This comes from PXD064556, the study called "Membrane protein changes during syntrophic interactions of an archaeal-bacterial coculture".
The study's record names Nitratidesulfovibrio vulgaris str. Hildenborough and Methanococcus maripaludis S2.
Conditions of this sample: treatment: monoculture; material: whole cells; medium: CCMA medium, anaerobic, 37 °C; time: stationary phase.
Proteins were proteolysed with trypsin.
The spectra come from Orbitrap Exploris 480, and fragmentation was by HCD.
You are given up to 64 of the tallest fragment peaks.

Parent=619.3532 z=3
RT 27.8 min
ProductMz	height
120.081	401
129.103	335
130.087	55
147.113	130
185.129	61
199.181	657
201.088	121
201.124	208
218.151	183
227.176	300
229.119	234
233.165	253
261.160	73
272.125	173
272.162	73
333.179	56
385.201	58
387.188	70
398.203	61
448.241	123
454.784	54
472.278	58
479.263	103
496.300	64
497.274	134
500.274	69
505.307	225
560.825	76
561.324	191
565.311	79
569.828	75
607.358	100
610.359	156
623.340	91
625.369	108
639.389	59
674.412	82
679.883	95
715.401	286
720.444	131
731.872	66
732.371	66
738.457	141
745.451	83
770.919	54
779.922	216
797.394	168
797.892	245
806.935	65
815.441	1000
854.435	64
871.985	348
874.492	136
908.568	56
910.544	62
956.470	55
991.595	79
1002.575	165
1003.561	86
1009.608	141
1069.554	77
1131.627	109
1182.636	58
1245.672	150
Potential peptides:
1. ILAEALNEKEAILTEAK	99%
PTMs: none
Molecular formula: C82H142N20O28
Theoretical neutral mass: 1855.0302 Da
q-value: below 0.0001
Protein match: A-type ATP synthase subunit E (atpE, Q6LYF0)
Residues: 21-37
Organism: Methanococcus maripaludis
Stretches of unproven order: E8-K9, T14-E15
Labelled peaks:
y1-H2O	129.103
y1-NH3	130.087
y1	147.113
int LA	185.129
a2	199.181
int AE	201.088
y2-NH3	201.124
y2	218.151
b2	227.176
int AEA	272.125
y5-H2O++	272.162
int EKE	387.188
y4	448.241
y5	561.324
y11++	623.340
y6	674.412
y12++	679.883
y13++	715.401
y7	745.451
y14-H2O++	770.919
y14++	779.922
y15-NH3++	806.935
y15++	815.441
y16++	871.985
y8	874.492
y10	1131.627
b11	1182.636
y11	1245.672